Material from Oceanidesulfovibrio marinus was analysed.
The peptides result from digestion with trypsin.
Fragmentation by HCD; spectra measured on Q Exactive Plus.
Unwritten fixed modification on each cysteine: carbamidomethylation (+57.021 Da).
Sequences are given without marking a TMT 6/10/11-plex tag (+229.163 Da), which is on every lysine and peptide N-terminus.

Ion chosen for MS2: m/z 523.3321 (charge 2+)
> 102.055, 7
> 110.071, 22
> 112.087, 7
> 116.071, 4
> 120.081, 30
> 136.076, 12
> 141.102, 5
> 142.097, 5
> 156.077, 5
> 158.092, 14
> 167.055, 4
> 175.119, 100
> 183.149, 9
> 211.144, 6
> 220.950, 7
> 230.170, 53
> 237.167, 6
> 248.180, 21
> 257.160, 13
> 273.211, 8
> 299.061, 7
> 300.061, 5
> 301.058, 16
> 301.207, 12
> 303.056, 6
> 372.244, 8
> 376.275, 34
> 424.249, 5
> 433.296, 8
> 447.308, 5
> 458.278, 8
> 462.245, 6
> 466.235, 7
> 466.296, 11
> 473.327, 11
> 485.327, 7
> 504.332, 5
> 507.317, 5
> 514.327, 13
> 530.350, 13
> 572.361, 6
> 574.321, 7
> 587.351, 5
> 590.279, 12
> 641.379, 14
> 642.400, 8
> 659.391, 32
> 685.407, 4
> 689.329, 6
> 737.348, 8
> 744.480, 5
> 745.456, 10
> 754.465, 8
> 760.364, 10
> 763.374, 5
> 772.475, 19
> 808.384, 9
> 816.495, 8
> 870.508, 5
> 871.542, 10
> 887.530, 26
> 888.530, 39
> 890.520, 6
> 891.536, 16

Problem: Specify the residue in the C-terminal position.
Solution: It is arginine (R).

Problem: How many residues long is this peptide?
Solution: 8 residues long.

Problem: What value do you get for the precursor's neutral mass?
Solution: 1044.650 Da, calculated as (m/z − 1.00728) × 2.

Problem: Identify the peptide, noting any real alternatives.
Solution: AALSSIVR
Assignment confidence: 99%

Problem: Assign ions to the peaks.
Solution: 175.119 is y1, 745.456 is y7, 301.207 is b1, 372.244 is b2, 485.327 is b3, 572.361 is b4, 659.391 is b5, 772.475 is b6, 871.542 is b7, 158.092 is y1-NH3, 257.160 is y2-NH3, 641.379 is b5-H2O, 754.465 is b6-H2O, 273.211 is a1, 744.480 is a6, 514.327 is p-H2O^2, 112.087 is immonium R-NH3, 230.170 is whole tag
Probable co-eluting peptide: EACFAVEGPK (3+, m/z 522.62): 376.275 is y1, 473.327 is y2, 530.350 is y3, 590.279 is b3, 737.348 is b4, 808.384 is b5